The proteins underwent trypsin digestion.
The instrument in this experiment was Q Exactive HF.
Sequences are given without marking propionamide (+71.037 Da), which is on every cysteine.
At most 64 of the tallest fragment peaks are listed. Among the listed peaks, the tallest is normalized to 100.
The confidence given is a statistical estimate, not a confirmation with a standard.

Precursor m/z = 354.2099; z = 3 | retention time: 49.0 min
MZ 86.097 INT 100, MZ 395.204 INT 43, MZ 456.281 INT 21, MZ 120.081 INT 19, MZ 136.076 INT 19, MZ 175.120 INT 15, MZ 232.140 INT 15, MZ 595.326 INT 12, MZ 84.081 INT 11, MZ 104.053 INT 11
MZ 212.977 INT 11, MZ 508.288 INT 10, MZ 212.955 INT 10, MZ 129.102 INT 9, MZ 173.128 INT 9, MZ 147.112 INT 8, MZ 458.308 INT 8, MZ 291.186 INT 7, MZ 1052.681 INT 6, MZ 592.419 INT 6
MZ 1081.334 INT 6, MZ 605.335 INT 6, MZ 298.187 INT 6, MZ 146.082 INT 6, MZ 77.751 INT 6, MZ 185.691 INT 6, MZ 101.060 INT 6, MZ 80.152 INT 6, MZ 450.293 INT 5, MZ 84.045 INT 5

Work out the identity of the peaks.
175.120 (y1 +R), 232.140 (y2 +G), 395.204 (y3 +Y), 508.288 (y4 +L), 605.335 (y5 +P), 456.281 (b4), 84.081 (Imm-K-NH3), 86.097 (Imm-L/I), 136.076 (Imm-Y)

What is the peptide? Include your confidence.
DKVIPLYGR (99%)

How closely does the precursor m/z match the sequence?
m/z calculated: 354.2098. Resulting error: +0.2 ppm.